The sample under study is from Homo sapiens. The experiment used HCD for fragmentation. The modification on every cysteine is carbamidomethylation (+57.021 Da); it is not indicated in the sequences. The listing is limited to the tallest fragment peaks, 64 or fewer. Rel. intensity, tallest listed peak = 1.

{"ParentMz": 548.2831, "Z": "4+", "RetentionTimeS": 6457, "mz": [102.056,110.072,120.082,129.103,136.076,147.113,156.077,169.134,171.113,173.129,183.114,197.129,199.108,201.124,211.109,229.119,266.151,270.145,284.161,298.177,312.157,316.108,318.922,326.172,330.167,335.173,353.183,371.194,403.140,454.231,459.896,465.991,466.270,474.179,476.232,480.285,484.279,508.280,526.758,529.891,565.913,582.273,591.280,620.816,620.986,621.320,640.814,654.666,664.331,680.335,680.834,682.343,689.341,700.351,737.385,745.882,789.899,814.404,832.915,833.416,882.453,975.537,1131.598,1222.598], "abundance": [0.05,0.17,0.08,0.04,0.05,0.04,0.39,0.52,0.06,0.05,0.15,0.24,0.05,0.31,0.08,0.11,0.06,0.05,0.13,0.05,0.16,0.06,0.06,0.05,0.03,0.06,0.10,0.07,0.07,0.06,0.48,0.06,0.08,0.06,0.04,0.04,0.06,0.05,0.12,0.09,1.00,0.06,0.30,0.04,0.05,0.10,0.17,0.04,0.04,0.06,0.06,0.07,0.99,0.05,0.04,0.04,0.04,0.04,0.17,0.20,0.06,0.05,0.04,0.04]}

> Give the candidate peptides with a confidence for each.
EVTPVSSIPVETHRALASCH
Est. probability: 99%

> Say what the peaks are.
y(1) = 156.077, y(2) = 316.108, y(3) = 403.140, y(4) = 474.179, y(7) = 814.404, y(8)++ = 476.232, y(9)++ = 526.758, y(10)++ = 591.280, y(11)++ = 640.814, y(12)++ = 689.341, y(12)+++ = 459.896, y(13)++ = 745.882, y(15)++ = 832.915, y(16)++ = 882.453, y(17)+++ = 620.986, y(17)++++ = 465.991, y(18)+++ = 654.666, b(2) = 229.119, b(3) = 330.167, b(7) = 700.351, y(10)-H2O++ = 582.273, y(12)-H2O++ = 680.335, y(12)-NH3++ = 680.834, b(2)-H2O = 211.109, b(3)-H2O = 312.157, b(5)-H2O = 508.280, b(7)-H2O = 682.343, a(1) = 102.056, a(2) = 201.124, int PV-CO = 169.134, int TP-CO = 171.113, int PV = 197.129, int TP = 199.108, int PVS-H2O = 266.151, int PVS = 284.161, int VTP = 298.177, int PVE = 326.172, int PVSS = 371.194, int PVSSI = 484.279, immonium H = 110.072, y(17)+++ 13C = 621.320, y(15)++ 13C = 833.416